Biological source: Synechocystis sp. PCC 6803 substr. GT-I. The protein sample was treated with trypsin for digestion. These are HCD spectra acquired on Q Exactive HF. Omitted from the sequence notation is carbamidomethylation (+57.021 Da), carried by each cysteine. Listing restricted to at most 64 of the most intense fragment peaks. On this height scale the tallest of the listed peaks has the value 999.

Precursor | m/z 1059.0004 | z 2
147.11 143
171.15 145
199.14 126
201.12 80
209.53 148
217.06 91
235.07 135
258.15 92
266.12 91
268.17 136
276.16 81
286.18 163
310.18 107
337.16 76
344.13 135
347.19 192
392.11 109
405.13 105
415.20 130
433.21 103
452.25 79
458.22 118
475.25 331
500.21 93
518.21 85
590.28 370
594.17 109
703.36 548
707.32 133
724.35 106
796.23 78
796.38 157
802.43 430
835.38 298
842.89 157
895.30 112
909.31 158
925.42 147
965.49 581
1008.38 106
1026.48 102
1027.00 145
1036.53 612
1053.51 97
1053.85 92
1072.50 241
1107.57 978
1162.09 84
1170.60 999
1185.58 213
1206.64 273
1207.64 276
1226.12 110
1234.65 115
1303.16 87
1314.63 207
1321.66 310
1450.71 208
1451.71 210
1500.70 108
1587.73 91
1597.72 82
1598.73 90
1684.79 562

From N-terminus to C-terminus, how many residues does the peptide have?
Residue count: 18.

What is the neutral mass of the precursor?
Multiplying (m/z − 1.00728) by 2 gives a neutral mass of 2115.986 Da.

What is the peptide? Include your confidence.
VVSM(ox)PSWELFETQDAAYK
Assignment confidence: 0.99

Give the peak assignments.
147.11  y1
171.15  a2
199.14  b2
268.17  b3-H2O
286.18  b3
310.18  y2
415.20  b4-H2O
433.21  b4
452.25  y4
796.38  y7
842.89  y14++
925.42  y8
1027.00  prec-CH4SO++
1072.50  y9
1185.58  y10
1314.63  y11
1500.70  y12
1587.73  y13
1684.79  y14
Probable second peptide in the scan: ISDSDM(ox)EDVAAYVLDQAEK/2 at m/z 1057.98, with b2 201.12, y2 276.16, y3 347.19, y4 475.25, b5 518.21, y5 590.28, y6 703.36, y7 802.43, b8 909.31, y8 965.49, b9 1008.38, y9 1036.53, y10 1107.57, y11 1206.64, y12 1321.66, y13 1450.71